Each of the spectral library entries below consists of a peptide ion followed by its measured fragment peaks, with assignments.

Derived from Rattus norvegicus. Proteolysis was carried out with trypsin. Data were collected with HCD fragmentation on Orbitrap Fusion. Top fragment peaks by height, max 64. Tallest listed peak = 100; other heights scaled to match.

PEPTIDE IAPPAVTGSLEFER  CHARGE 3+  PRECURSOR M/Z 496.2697
110.071(13.9)
117.102(11.6)
120.081(68.6) (F immonium)
141.102(13.3) (internal-AP-CO)
147.113(10.1)
157.133(39.3) (a2)
169.097(27.4) (internal-AP)
173.129(15.1) (internal-VT-CO)
175.119(52.3) (y1)
185.129(41.1) (b2)
186.123(16.7)
200.139(9.5)
201.123(13.3) (internal-VT)
228.133(7.5)
231.113(10.6)
251.150(9.8)
266.150(29.9) (internal-APP)
304.159(11.0) (y2)
320.137(13.1)
324.171(9.2)
337.225(12.4)
339.204(37.0)
339.505(6.8)
353.223(7.0)
361.198(11.1)
365.218(30.4) (internal-PPAV)
411.729(10.0)
438.253(8.7)
450.268(17.6) (b5)
451.227(74.8) (y3)
476.246(9.4)
498.261(12.8)
538.301(9.8)
549.343(29.5) (b6)
562.254(11.9) (y4-H2O)
580.273(100.0) (y4)
592.309(25.8)
594.308(13.1) (y11-H2O++)
610.318(22.3)
612.315(17.3)
641.341(11.5)
642.831(20.9) (y12-H2O++)
651.838(63.5) (y12++)
652.849(10.4)
693.359(31.5) (y5)
694.350(11.3)
705.404(10.1)
717.371(11.5)
731.355(9.5)
744.419(12.0)
765.363(9.1)
780.387(21.6) (y6)
829.453(9.6)
837.402(47.6) (y7)
846.479(14.0)
938.459(31.7) (y8)
983.516(9.7)
ID confidence: 0.99

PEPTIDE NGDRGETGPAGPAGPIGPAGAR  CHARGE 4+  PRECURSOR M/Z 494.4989
115.086(5.8)
127.086(18.9) (internal-GP-CO)
141.102(9.7) (internal-PA-CO)
155.081(21.4) (internal-GP)
169.097(8.9) (internal-PA)
175.119(5.3) (y1)
183.149(18.1) (internal-PI-CO)
187.072(3.3) (internal-GE)
198.124(3.2)
211.144(3.5) (internal-PI)
226.118(23.2) (internal-GPA)
236.137(38.5) (y5++)
240.170(3.7)
255.146(2.7)
264.648(16.0) (y6++)
268.165(5.7) (internal-GPI)
274.646(3.0)
283.140(7.9) (internal-GPAG)
303.178(15.0) (y3)
369.716(12.7) (y8++)
370.503(3.6)
374.214(26.2) (y4)
385.659(2.9) (b8-NH3++)
394.172(5.7) (b8++)
398.227(5.2) (y9++)
442.693(5.9) (b9++)
451.230(12.7) (internal-PAGPAG)
464.218(3.9)
469.214(2.9) (b10-H2O++)
471.267(58.5) (y5)
478.214(7.0) (b10++)
482.272(7.2) (y11++)
497.719(9.0) (b11-H2O++)
506.725(36.1) (b11++)
510.782(3.3) (y12++)
511.268(5.4)
528.288(100.0) (y6)
555.251(13.3) (b12++)
581.763(4.9) (b13-H2O++)
582.264(5.2) (b13-H2O++ 13C)
590.770(18.0) (b13++)
605.287(2.9)
610.277(8.0) (b14-H2O++)
610.775(10.1) (b14-H2O++ 13C)
619.281(31.1) (b14++)
620.295(7.2)
629.263(7.3) (b6)
634.324(2.8)
641.372(20.8) (y7)
730.309(4.2) (b7)
738.427(14.6) (y8)
769.321(4.2) (b8-H2O)
770.311(5.8) (b8-NH3)
787.332(31.1) (b8)
795.447(14.1) (y9)
804.448(4.2)
866.485(6.4) (y10)
927.427(3.5) (a10)
955.422(14.9) (b10)
994.428(3.1) (b11-H2O)
995.424(3.8) (b11-NH3)
1012.443(32.8) (b11)
1180.540(3.0) (b13)
1237.556(8.6) (b14)
ID confidence: 0.99

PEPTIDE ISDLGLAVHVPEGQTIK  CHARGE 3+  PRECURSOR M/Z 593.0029
130.086(22.4) (y1-NH3)
147.113(10.3) (y1)
157.097(8.1)
173.129(32.3) (a2)
175.107(16.8)
175.121(17.1)
185.092(21.5)
187.144(17.6)
200.141(7.8)
201.122(23.7) (b2)
203.102(37.2)
213.087(17.0)
215.139(13.2)
228.137(10.4)
228.434(8.2)
231.097(9.3)
237.135(11.0)
242.150(31.4) (internal-GLA)
280.166(12.4)
298.139(11.1) (b3-H2O)
298.177(20.6)
308.165(9.4)
312.159(8.1)
316.150(23.1) (b3)
341.221(8.1)
375.198(29.1)
444.243(17.6)
446.235(77.1)
480.206(34.2)
543.308(10.8)
547.288(14.4)
557.290(14.2)
559.320(100.0)
561.318(8.0)
565.298(65.3)
577.344(9.7)
589.828(11.4) (y11++)
646.367(8.1) (y12++)
658.343(14.6) (y6-NH3)
670.353(8.2)
674.881(18.9) (y13++)
688.363(44.6)
713.365(8.9)
723.376(8.5)
731.425(23.5) (y14++)
741.388(17.3)
759.387(14.4) (b15++)
772.418(96.2) (y7)
788.935(33.7) (y15++)
789.416(62.8)
793.413(8.1)
805.453(8.3)
832.451(51.5) (y16++)
854.459(8.6) (y8-NH3)
871.496(22.5) (y8)
872.487(17.8)
885.447(28.1)
886.432(27.7)
892.484(16.1)
903.462(38.1)
1008.543(22.1) (y9)
1107.608(9.2) (y10)
1178.653(13.0) (y11)
1215.596(12.1)
ID confidence: 0.90

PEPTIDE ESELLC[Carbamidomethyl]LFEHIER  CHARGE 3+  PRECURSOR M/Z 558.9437
110.072(22.9) (H immonium)
120.081(55.8) (F immonium)
129.102(28.6)
136.076(22.4)
138.465(17.9)
147.112(19.3)
159.091(24.9)
170.060(15.7)
171.076(25.8)
175.119(38.0) (y1)
185.129(34.4)
185.164(20.0)
189.087(20.9) (a2)
195.112(19.8)
197.131(23.0)
197.165(20.0)
199.072(35.0) (b2-H2O)
199.179(16.7)
213.123(39.6)
228.133(20.6)
228.432(17.9)
246.126(44.9) (internal-LC[Carbamidomethyl]-CO)
274.122(44.9) (internal-LC[Carbamidomethyl])
441.197(23.8) (b4-H2O)
472.254(29.2) (y7++)
520.294(19.7)
552.265(100.0) (y8++)
554.305(50.9) (y4)
587.562(18.4)
608.814(50.1) (y9++)
665.350(25.7) (y10++)
683.347(34.8) (y5)
709.357(26.9)
782.387(22.6)
790.383(32.2)
830.415(81.8) (y6)
879.450(24.4)
943.519(31.6)
944.506(22.1)
1103.523(45.5) (y8)
1495.777(20.8)
ID confidence: 0.99